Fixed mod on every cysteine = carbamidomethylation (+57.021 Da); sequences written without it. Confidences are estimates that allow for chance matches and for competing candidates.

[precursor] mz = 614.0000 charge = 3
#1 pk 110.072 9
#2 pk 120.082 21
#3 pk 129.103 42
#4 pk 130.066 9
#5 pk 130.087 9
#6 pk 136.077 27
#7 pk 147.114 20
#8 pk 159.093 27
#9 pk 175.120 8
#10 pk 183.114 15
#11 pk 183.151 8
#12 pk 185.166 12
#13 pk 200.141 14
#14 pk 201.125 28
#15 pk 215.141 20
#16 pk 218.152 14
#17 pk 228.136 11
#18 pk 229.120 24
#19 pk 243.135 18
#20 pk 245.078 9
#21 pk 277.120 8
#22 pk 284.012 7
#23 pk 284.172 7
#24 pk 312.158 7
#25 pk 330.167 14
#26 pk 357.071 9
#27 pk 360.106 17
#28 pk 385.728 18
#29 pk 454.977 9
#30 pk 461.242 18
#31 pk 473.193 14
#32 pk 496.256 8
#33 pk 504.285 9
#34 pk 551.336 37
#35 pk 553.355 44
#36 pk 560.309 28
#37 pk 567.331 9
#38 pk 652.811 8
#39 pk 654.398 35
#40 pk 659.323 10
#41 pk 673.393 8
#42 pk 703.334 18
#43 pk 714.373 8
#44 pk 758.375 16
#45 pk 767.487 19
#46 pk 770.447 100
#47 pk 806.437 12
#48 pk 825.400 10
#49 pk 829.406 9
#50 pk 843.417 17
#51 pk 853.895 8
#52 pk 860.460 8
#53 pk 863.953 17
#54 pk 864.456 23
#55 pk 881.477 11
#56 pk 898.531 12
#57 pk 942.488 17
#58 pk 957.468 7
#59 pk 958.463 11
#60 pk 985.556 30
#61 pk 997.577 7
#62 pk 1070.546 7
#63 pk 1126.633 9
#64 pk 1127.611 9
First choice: IDDELKEVQPLVNEAK
P(correct): 0.99
Lower-ranked matches: -
Modifications: none
Chemical formula: C80H134N20O29
Theoretical neutral mass: 1838.9626 Da
Precursor error: +8.5 ppm
Matched intensity: 47%
Bonds covered: 12 of 15
Protein's organism: Homo sapiens
Observed mass: 1838.978 Da
Residues the ladder does not order: D3-E4, L5-K6, N13-E14
Marked peaks:
#1 pk 110.072 9 <?>
#2 pk 120.082 21 <?>
#3 pk 129.103 42 <y(1)-18>
#4 pk 130.066 9 <?>
#5 pk 130.087 9 <y(1)-17>
#6 pk 136.077 27 <?>
#7 pk 147.114 20 <y(1)>
#8 pk 159.093 27 <?>
#9 pk 175.120 8 <?>
#10 pk 183.114 15 <?>
#11 pk 183.151 8 <?>
#12 pk 185.166 12 <?>
#13 pk 200.141 14 <y(2)-18>
#14 pk 201.125 28 <a(2)>
#15 pk 215.141 20 <?>
#16 pk 218.152 14 <y(2)>
#17 pk 228.136 11 <?>
#18 pk 229.120 24 <b(2)>
#19 pk 243.135 18 <?>
#20 pk 245.078 9 <?>
#21 pk 277.120 8 <?>
#22 pk 284.012 7 <?>
#23 pk 284.172 7 <?>
#24 pk 312.158 7 <?>
#25 pk 330.167 14 <y(3)-17>
#26 pk 357.071 9 <?>
#27 pk 360.106 17 <int(DDE)>
#28 pk 385.728 18 <y(7)(2+)>
#29 pk 454.977 9 <?>
#30 pk 461.242 18 <y(4)>
#31 pk 473.193 14 <b(4)>
#32 pk 496.256 8 <?>
#33 pk 504.285 9 <?>
#34 pk 551.336 37 <?>
#35 pk 553.355 44 <?>
#36 pk 560.309 28 <y(5)>
#37 pk 567.331 9 <?>
#38 pk 652.811 8 <?>
#39 pk 654.398 35 <?>
#40 pk 659.323 10 <?>
#41 pk 673.393 8 <y(6)>
#42 pk 703.334 18 <?>
#43 pk 714.373 8 <b(6)>
#44 pk 758.375 16 <?>
#45 pk 767.487 19 <?>
#46 pk 770.447 100 <y(7)>
#47 pk 806.437 12 <y(14)(2+)>
#48 pk 825.400 10 <b(7)-18>
#49 pk 829.406 9 <?>
#50 pk 843.417 17 <b(7)>
#51 pk 853.895 8 <?>
#52 pk 860.460 8 <?>
#53 pk 863.953 17 <y(15)(2+)>
#54 pk 864.456 23 <y(15)(2+)+i>
#55 pk 881.477 11 <y(8)-17>
#56 pk 898.531 12 <?>
#57 pk 942.488 17 <b(8)>
#58 pk 957.468 7 <?>
#59 pk 958.463 11 <?>
#60 pk 985.556 30 <?>
#61 pk 997.577 7 <y(9)>
#62 pk 1070.546 7 <b(9)>
#63 pk 1126.633 9 <?>
#64 pk 1127.611 9 <?>

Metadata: Biological source: Homo sapiens. The digestion used trypsin. Spectra were acquired by HCD fragmentation.